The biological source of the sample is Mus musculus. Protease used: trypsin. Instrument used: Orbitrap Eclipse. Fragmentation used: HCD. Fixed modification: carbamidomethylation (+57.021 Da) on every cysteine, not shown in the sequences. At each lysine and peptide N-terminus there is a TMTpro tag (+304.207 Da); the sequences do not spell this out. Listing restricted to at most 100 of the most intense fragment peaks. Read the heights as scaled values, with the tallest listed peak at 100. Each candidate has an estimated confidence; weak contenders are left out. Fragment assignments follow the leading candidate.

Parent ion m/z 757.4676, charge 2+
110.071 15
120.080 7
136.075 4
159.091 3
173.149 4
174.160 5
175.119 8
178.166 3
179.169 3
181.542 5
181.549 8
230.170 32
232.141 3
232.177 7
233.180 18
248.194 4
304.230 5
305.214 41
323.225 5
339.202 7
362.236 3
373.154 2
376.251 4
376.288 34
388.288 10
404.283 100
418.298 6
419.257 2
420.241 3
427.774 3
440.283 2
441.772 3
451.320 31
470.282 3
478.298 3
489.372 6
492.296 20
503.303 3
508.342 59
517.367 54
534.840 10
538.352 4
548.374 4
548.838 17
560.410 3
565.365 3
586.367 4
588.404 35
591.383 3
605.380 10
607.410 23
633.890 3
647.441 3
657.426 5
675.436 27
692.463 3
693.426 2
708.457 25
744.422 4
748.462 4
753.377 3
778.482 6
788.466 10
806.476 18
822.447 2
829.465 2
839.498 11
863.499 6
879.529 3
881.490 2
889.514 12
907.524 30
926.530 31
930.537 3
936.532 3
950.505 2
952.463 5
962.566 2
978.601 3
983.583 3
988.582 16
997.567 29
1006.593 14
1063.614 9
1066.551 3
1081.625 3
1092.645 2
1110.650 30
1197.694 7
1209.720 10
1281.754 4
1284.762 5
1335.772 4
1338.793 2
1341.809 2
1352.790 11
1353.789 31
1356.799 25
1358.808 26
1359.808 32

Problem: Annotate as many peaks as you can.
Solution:
- y1 +K, 451.32
- y2 +G, 508.34
- y3 +V, 607.41
- y4 +T, 708.46
- y5 +M, 839.50
- y6 +S, 926.53
- y7 +A, 997.57
- y8 +I, 1110.65
- b1 +V, 404.28
- b2 +I, 517.37
- b3 +A, 588.40
- b4 +S, 675.44
- b5 +M, 806.48
- b6 +T, 907.52
- b7 +V, 1006.59
- b8 +G, 1063.61
- y8-H2O, 1092.65
- b4-H2O, 657.43
- b5-H2O, 788.47
- b6-H2O, 889.51
- b7-H2O, 988.58
- a1, 376.29
- a2, 489.37
- a3, 560.41
- a4, 647.44
- a5, 778.48
- a6, 879.53
- a7, 978.60
- precursor-H2O 2+, 748.46
- whole tag, 305.21

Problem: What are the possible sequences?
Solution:
1) VIASMTVGK (prob. 99%)